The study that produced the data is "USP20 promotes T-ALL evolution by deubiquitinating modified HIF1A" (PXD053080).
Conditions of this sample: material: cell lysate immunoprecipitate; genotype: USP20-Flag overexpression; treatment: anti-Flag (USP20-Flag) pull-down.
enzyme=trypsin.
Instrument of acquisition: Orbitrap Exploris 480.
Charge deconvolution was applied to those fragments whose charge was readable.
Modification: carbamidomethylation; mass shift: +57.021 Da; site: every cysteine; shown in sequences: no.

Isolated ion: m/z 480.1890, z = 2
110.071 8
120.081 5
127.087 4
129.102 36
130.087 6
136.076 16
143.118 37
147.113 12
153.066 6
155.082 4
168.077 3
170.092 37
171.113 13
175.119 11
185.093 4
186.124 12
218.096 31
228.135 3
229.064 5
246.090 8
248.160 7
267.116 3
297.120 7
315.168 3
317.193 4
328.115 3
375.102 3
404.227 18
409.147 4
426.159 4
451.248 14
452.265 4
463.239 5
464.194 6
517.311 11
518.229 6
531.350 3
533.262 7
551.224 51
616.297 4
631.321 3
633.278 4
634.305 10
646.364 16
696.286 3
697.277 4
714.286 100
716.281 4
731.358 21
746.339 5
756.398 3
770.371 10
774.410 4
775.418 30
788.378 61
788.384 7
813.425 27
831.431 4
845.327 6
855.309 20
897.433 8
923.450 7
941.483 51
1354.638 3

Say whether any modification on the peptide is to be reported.
No, none.

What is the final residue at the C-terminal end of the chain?
Arginine (R).

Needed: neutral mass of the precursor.
Take the m/z, subtract 1.00728, multiply what remains by 2, and you get 958.363 Da.

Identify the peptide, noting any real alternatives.
NMYSCER (firm, 98%)

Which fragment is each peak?
175.12 y1
464.19 y3
551.22 y4
714.29 y5
845.33 y6
246.09 b2
229.06 b2-NH3
218.10 a2
136.08 Imm-Y